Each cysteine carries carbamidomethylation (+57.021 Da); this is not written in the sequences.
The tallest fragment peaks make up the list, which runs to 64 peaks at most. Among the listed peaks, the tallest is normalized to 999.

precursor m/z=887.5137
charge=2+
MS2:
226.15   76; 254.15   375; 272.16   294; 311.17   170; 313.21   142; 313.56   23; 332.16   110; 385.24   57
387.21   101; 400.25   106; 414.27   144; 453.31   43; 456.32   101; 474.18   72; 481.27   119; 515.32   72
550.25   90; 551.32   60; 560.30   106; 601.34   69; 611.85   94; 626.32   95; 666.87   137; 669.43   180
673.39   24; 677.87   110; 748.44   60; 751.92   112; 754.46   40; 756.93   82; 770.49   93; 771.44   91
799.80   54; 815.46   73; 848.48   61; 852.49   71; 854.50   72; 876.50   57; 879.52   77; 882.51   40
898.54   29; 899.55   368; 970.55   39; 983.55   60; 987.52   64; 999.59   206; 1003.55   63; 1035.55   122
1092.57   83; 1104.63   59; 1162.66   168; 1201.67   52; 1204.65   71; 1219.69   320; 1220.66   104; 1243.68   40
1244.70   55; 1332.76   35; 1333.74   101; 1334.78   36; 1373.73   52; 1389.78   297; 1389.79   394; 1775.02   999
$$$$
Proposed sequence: ASLIGLGYTQTLRPGVK - 99%
Molecular formula: C80H136N22O23
Explained intensity: 33%
Bonds covered: 10 of 16
From protein: Non-selective voltage-gated ion channel VDAC3 (Vdac3, Q60931)
Protein positions: 240-256
Observed mass: 1773.013 Da
Termini: one end was not made by the enzyme
Explained peaks:
ion	m/z
y(4)	400.25
y(6)	669.43
y(7)	770.49
y(8)	898.54
y(9)	999.59
y(10)	1162.66
y(11)	1219.69
y(12)	1332.76
y(13)	1389.78
y(14)++	751.92
b(3)	272.16
b(4)	385.24
b(9)	876.50
y(11)-H2O	1201.67
y(11)-H2O++	601.34
b(3)-H2O	254.15
b(10)-NH3	987.52
a(9)	848.48

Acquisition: The analysed material came from Mus musculus. Experimental condition: material: sperm from caudal epididymis; time: 8 weeks old; multiplexed genotypes: Tmem232 knockout and wild type. Enzymatic digestion was performed using trypsin. Which instrument? timsTOF Pro. Multiply charged fragments may be listed at their singly charged m/z, since the data were charge-deconvoluted.